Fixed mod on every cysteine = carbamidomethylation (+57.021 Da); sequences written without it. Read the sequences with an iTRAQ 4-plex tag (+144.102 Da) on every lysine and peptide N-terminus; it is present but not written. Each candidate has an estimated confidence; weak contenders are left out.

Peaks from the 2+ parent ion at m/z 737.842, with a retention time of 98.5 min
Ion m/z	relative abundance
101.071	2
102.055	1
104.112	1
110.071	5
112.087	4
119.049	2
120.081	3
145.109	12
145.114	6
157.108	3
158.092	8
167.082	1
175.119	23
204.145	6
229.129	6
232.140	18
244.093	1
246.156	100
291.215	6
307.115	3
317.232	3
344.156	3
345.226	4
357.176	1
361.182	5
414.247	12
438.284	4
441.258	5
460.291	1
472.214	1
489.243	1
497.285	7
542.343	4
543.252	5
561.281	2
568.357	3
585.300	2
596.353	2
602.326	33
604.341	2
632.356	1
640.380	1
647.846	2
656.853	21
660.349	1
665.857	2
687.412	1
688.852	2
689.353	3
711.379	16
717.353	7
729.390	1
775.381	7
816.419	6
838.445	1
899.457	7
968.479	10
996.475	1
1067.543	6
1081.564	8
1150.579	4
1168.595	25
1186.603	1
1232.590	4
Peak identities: y(1) 175.119, y(2) 246.156, y(3) 361.182, y(4) 489.243, y(5) 602.326, y(6) 717.353, y(7) 816.419, b(1) 232.140, b(2) 345.226, y(1)-H2O 157.108, y(1)-NH3 158.092, y(2)-NH3 229.129, y(3)-NH3 344.156, y(4)-NH3 472.214, y(5)-NH3 585.300, y(8)-CH4SO 899.457, b(3)-H3PO4 414.247, b(4)-H3PO4 561.281, b(5)-H3PO4 660.349, b(6)-H3PO4 775.381, a(1) 204.145, a(2) 317.232, parent-H3PO4 2+ 688.852, internal-QD 244.093, internal-DLQ 357.176, imm. Q 101.071, imm. R-NH3 112.087, cleaved tag 145.109
Proposed peptides:
  SLS[+79.9663]M[+15.9949]VDLQDAR	99%
Species: Mus musculus | Measured neutral mass: 1473.669 Da | Order taken from the database: S3-M4

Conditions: Species: Mus musculus. enzyme=trypsin. Acquisition instrument: Q Exactive.